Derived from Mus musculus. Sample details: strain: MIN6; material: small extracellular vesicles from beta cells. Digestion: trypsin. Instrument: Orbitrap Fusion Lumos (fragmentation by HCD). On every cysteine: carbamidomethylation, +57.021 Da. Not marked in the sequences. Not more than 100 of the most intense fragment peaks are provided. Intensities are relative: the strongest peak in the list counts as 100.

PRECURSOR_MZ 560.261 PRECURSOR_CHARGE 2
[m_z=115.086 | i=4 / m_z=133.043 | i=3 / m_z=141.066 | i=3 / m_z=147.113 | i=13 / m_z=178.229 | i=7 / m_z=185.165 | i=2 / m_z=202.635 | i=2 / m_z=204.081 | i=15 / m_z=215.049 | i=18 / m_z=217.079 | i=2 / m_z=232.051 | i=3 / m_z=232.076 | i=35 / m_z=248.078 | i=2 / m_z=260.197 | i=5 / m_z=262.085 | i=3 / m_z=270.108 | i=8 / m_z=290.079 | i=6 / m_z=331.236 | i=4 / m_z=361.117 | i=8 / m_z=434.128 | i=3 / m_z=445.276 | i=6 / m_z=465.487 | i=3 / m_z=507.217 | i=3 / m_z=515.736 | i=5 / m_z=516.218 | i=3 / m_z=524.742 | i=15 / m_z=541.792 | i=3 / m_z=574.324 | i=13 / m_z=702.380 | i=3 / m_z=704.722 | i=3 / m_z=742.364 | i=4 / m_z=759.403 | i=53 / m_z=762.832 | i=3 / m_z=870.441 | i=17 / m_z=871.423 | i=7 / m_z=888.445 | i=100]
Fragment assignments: 147.113 y1 +K | 260.197 y2 +I | 331.236 y3 +A | 445.276 y4 +N | 574.324 y5 +E | 702.380 y6 +Q | 759.403 y7 +G | 888.445 y8 +E | 524.742 y9^2 +C | 232.076 b2 +AC | 361.117 b3 +E | 870.441 y8-H2O | 871.423 y8-NH3 | 515.736 y9-H2O^2 | 204.081 a2 | 262.085 int CE-CO | 290.079 int CE | 133.043 C(cam) immonium
Best hit: ACEGQENAIK
Reliability: very high, 99%
Calculated monoisotopic mass: 1118.5026 Da; Intensity explained: 80%; Bonds covered: 9 of 9; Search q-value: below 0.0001; From protein: Neuroendocrine convertase 1 (Pcsk1, P63239); Residues: 493-502; Organism: Mus musculus; Neutral mass: 1118.507 Da; Order not fixed by the main ion series: none